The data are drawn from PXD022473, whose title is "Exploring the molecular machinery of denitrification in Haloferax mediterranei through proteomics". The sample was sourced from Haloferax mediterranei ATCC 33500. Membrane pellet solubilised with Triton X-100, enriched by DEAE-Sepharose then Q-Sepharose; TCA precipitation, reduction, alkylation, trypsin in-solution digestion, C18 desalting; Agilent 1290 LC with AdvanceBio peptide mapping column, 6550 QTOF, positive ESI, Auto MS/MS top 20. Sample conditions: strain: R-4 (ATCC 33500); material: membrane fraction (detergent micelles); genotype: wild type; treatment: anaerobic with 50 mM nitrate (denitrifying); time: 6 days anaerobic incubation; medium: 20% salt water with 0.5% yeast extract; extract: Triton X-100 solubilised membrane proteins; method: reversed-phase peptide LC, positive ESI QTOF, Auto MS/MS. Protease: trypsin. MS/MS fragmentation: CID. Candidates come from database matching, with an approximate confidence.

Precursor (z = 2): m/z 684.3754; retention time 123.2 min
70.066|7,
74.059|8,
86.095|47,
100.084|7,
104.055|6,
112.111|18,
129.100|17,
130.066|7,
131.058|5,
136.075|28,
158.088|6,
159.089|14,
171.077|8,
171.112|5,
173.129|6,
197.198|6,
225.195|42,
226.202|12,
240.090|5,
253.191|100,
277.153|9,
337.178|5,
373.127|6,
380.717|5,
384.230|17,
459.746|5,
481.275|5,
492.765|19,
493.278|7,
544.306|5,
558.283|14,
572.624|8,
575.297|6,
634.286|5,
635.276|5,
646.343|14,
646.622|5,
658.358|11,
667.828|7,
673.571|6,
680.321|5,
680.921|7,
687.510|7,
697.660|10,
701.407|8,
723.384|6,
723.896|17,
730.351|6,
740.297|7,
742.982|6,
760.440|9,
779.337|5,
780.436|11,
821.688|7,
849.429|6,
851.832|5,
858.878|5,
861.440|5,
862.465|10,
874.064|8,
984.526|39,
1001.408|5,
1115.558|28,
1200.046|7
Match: unassigned